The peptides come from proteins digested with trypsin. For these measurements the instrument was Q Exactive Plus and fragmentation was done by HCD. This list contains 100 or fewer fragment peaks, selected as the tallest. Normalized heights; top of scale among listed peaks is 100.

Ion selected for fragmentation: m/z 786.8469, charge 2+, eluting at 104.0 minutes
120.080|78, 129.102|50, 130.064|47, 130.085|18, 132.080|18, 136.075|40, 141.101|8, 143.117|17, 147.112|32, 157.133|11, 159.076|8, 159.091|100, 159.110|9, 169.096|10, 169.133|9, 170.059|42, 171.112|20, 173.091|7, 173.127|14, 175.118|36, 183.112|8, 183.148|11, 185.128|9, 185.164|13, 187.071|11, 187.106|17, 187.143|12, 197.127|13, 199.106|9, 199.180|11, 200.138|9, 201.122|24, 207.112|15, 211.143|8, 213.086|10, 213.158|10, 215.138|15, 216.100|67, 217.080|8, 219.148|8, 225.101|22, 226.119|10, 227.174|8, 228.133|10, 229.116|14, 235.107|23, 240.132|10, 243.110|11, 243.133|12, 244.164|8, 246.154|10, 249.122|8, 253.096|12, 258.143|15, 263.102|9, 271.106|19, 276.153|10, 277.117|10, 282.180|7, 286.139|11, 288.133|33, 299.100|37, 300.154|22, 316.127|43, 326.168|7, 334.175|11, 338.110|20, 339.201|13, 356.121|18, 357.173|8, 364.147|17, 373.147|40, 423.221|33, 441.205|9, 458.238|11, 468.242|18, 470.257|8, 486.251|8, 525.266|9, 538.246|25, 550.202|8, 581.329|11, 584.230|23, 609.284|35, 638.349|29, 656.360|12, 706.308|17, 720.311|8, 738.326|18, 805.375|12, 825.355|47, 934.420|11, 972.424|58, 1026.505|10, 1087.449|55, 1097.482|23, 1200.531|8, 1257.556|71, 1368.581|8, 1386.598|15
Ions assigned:
m/z 147.112: y1 +K
m/z 276.153: y2 +E
m/z 423.221: y3 +F
m/z 538.246: y4 +D
m/z 609.284: y5 +A
m/z 738.326: y6 +E
m/z 825.355: y7 +S
m/z 972.424: y8 +F
m/z 1087.449: y9 +D
m/z 1200.531: y10 +L
m/z 1257.556: y11 +G
m/z 1386.598: y12 +E
m/z 316.127: b2 +WE
m/z 373.147: b3 +G
m/z 129.102: y1-H2O
m/z 130.085: y1-NH3
m/z 258.143: y2-H2O
m/z 720.311: y6-H2O
m/z 1368.581: y12-H2O
m/z 288.133: a2
m/z 286.139: GLD internal
m/z 300.154: EGL internal
m/z 364.147: FSE internal
m/z 120.080: imm F
m/z 159.091: imm W
Candidate: WEGLDFSEADFEK
Probability: 99%
Error: +0.8 ppm
Order taken from the database: none